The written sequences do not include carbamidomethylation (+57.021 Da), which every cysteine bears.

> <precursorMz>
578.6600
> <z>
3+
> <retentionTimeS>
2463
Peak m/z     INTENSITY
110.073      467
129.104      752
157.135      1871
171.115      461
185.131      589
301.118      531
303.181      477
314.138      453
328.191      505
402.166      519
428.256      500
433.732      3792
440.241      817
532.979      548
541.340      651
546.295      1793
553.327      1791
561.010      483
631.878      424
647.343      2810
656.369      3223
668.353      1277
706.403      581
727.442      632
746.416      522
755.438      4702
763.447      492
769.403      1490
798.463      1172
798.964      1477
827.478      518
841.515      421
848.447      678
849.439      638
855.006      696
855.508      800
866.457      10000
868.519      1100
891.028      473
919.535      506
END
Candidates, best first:
1) KEAVLDVIPTDIHQR, confident
Modified residues: none; Calculated mass: 1732.9472 Da; Precursor error: +6.3 ppm; Explained intensity: 64%; Protein's organism: Homo sapiens; Observed mass: 1732.958 Da; Stretches of unproven order: K1-V4, Q14-R15
Ion assignments:
y2	303.18
y3	440.24
y4	553.33
y5	668.35
y6	769.40
y7	866.46
y7^2	433.73
b4	428.26
b5	541.34
b6	656.37
b7	755.44
b8	868.52
y7-H2O	848.45
a7	727.44
int(AV)	171.12
int(PTD)	314.14
int(VLD)	328.19
immonium H	110.07

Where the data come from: In terms of species, the sample is from Homo sapiens. Tandem mass spectra were obtained by HCD.